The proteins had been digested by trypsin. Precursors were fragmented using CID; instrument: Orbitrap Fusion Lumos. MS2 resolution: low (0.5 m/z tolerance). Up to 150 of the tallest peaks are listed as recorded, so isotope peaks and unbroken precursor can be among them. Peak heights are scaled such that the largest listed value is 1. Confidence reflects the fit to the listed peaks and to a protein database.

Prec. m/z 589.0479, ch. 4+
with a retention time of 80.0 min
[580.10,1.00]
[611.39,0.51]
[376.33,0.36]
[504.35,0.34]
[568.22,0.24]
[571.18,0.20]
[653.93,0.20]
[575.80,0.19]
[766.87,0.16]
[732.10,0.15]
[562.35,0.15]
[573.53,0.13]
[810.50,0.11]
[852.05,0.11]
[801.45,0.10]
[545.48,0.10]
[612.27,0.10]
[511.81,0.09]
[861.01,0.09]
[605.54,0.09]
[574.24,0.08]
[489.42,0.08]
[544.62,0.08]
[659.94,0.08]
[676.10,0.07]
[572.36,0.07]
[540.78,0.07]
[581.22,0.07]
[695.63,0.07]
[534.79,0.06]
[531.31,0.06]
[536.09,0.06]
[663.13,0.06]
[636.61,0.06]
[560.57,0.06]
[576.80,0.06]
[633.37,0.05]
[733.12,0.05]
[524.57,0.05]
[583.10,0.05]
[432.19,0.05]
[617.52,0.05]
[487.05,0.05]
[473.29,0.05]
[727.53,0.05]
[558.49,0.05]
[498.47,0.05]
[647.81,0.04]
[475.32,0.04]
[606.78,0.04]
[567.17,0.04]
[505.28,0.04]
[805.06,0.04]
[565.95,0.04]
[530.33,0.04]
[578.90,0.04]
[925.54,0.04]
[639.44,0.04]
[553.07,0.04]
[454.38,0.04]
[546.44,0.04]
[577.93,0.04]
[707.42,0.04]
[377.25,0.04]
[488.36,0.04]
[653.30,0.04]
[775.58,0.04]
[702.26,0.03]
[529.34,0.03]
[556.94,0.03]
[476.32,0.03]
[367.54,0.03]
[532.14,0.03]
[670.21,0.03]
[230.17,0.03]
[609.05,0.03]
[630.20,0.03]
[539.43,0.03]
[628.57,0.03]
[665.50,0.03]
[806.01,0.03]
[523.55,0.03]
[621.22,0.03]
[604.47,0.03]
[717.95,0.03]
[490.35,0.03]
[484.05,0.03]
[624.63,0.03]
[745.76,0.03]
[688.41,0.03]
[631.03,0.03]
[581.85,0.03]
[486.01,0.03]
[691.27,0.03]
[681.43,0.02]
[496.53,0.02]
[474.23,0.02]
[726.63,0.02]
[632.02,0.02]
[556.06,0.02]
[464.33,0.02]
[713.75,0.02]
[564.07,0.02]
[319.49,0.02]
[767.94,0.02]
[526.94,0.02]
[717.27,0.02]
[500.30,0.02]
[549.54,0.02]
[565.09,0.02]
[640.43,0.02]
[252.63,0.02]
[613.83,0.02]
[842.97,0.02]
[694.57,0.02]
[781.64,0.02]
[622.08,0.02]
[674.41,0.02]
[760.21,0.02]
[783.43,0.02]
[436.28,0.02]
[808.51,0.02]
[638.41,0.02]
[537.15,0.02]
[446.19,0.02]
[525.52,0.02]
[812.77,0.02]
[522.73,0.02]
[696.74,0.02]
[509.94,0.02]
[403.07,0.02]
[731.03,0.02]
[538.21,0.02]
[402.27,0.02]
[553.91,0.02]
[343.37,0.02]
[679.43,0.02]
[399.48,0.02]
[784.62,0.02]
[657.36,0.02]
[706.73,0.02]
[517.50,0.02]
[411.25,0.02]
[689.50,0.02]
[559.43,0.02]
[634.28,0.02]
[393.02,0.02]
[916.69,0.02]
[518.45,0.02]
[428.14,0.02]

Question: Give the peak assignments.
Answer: 376.33 -> y1 +K[TMT6plex] | 504.35 -> y2 +Q | 633.37 -> y3 +E | 574.24 -> b3 +[TMT6plex]-DDN | 580.10 -> b8++ | 653.93 -> b9++ +F | 766.87 -> b11++ +PE | 810.50 -> b12++ +S | 861.01 -> b13++ +T | 801.45 -> b12-H2O++ | 852.05 -> b13-H2O++ | 377.25 -> y1 iso1 | 505.28 -> y2 iso1 | 634.28 -> y3 iso1

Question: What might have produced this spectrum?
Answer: [TMT6plex]-DDNHSLTFFPESTEQK[TMT6plex], confident

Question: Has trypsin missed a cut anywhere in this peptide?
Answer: It has none.

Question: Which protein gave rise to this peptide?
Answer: Centrosomal protein of 97 kDa (CEP97, Q8IW35), residues 496 to 511.

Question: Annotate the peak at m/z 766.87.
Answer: The signal at m/z 766.87 is annotated b11++: the first 11 residues (DDNHSLTFFPE), charge 2+.

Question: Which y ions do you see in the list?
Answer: y1, y2 and y3.